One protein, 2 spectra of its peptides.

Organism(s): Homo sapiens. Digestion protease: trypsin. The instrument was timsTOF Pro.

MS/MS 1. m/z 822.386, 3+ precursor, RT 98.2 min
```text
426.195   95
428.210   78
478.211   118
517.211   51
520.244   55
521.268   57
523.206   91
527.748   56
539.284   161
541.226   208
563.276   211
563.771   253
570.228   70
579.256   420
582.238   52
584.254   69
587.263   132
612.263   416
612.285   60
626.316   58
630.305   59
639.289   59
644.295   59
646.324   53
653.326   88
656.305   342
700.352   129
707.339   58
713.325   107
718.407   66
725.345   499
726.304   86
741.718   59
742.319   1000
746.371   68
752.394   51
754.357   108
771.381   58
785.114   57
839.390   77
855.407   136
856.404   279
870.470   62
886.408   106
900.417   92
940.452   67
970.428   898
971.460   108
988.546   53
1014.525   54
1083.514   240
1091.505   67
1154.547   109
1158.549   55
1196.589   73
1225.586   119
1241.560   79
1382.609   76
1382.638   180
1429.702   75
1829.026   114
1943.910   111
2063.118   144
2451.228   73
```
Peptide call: ADPQEAINC[Propionamide]LNAAIDIYTDMGR (confidence 99%)
Fragment annotation: y6 at 742.32, y8 at 970.43, b7 at 725.35, y5 at 579.26, b6 at 612.26, y9 at 1083.51, b5 at 541.23, b13 at 1382.64, internal PQEAI at 539.28, y7 at 855.41, y11 at 1225.59, y4 at 478.21, y10 at 1154.55, internal PQEA at 426.20, internal PQEAIN at 653.33, y7^2+ at 428.21, b8 at 839.39, b7-H2O at 707.34

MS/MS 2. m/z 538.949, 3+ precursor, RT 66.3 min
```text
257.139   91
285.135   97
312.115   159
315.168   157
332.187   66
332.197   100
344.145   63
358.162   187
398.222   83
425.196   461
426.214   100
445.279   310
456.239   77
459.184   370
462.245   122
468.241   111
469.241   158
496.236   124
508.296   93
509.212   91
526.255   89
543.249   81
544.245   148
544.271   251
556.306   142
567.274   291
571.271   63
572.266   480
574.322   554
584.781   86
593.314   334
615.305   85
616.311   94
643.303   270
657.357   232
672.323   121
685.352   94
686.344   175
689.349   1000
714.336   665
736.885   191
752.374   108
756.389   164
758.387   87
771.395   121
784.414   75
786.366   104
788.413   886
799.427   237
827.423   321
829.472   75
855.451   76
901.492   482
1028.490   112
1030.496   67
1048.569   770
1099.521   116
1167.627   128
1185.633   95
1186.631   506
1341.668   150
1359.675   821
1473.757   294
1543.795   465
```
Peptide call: AALC[Propionamide]HFIVDELNAK (confidence 99%)
Fragment annotation: y6 at 689.35, y7 at 788.41, y11 at 1359.68, y9 at 1048.57, b6 at 714.34, y5 at 574.32, y8 at 901.49, internal LC[Propionamide]HF at 572.27, y13 at 1543.80, internal LC[Propionamide]H at 425.20, internal C[Propionamide]HF at 459.18, y10^2+ at 593.31, b7 at 827.42, y4 at 445.28, b5 at 567.27, a7 at 799.43, y12^2+ at 736.89, internal DEL at 358.16, a6 at 686.34, internal C[Propionamide]H at 312.12, y3-NH3 at 315.17, y11-H2O at 1341.67, y5-H2O at 556.31, y10-H2O at 1167.63, internal ALC[Propionamide]H at 496.24, y6-NH3 at 672.32, y7-NH3 at 771.40, y3 at 332.20, internal HF at 285.14, y10 at 1185.63, internal HF-CO at 257.14, internal HFI at 398.22, internal VDE at 344.15

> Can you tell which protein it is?
Beta-soluble NSF attachment protein (NAPB, Q9H115).

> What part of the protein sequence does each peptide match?
ADPQEAINCLNAAIDIYTDMGR (95-116), AALCHFIVDELNAK (209-222).

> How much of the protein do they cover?
Coverage by residue: 36 of 298 (12%).